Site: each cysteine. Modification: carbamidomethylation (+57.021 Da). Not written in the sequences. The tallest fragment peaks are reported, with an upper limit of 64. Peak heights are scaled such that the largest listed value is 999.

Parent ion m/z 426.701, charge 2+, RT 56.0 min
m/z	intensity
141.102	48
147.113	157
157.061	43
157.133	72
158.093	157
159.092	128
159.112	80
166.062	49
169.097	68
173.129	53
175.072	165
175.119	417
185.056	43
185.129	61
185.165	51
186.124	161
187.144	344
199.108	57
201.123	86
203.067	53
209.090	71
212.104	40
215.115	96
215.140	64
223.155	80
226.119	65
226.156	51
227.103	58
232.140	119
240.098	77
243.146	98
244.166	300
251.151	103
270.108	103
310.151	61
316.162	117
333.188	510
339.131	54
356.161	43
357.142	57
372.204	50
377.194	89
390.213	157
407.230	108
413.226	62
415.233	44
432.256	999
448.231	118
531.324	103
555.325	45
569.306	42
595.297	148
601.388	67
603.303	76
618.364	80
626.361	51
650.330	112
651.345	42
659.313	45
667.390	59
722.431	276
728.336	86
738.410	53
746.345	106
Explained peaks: 147.113 = y1+; 159.092 = W immonium; 175.072 = a2+; 185.056 = b2-H2O+; 203.067 = b2+; 226.156 = y2-H2O+; 244.166 = y2+; 407.230 = y3+; 650.330 = y5+
Peptide candidates: {"DSGWYPK": "90%"}
Calculated monoisotopic mass: 851.3814 Da | Bonds covered: 4 of 6 | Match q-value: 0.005 | From protein: 3-oxoacyl-[acyl-carrier-protein] synthase, mitochondrial (Oxsm, G3V6R7) | Taxon: Rattus norvegicus | Observed mass: 851.387 Da | Order not fixed by the main ion series: D1-S2, G3-W4

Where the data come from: The sample was sourced from Rattus norvegicus. The sample: strain: Sprague-Dawley; material: liver; treatment: none (standard diet alone); dose: 0 mg/kg body weight; medium: standard diet; time: 12 weeks. The digestion used trypsin. MS instrument: Q Exactive | fragmentation: HCD.